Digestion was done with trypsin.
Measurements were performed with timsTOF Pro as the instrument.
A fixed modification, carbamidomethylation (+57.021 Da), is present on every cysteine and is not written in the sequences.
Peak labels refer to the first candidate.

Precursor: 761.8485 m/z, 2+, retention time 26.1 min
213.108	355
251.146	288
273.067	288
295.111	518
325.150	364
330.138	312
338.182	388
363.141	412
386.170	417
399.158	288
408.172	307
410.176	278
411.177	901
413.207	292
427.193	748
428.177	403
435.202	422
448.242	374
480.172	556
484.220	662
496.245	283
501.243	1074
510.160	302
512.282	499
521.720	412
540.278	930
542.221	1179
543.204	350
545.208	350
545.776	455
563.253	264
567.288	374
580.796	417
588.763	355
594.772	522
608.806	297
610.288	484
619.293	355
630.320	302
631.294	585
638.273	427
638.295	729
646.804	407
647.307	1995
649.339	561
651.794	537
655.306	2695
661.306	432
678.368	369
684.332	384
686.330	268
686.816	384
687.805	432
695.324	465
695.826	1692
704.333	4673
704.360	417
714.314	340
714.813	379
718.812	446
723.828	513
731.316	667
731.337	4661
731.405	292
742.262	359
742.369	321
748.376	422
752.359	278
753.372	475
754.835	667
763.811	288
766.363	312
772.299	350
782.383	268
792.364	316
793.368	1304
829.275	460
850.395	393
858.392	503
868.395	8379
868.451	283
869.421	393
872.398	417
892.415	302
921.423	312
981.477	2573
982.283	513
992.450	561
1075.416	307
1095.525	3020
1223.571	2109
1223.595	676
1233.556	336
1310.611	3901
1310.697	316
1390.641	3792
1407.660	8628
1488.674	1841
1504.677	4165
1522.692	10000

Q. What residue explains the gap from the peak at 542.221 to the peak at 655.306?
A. Observed 113.085, residue mass 113.084, matched to leucine or isoleucine (L/I).

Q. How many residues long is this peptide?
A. Residue count: 12.

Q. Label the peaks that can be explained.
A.
338.182 y_2 +YR
501.243 y_3 +Y
731.337 y_5 +TE
868.395 y_6 +H
981.477 y_7 +I
1095.525 y_8 +N
1223.571 y_9 +Q
1310.611 y_10 +S
1407.660 y_11 +P
704.333 y_11^2+
428.177 b_4
542.221 b_5 +N
655.306 b_6 +I
792.364 b_7 +H
484.220 y_3-NH3
714.314 y_5-NH3
646.804 y_10-H2O^2+
1390.641 y_11-NH3
695.324 y_11-H2O^2+
695.826 y_11-NH3^2+
638.273 b_6-NH3
1522.692 p
330.138 int(SQN)
427.193 int(PSQN)
540.278 int(PSQNI)

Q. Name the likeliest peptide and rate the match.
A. DPSQNIHTEYYR
Confidence: 99%

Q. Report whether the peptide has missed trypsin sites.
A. The peptide contains none.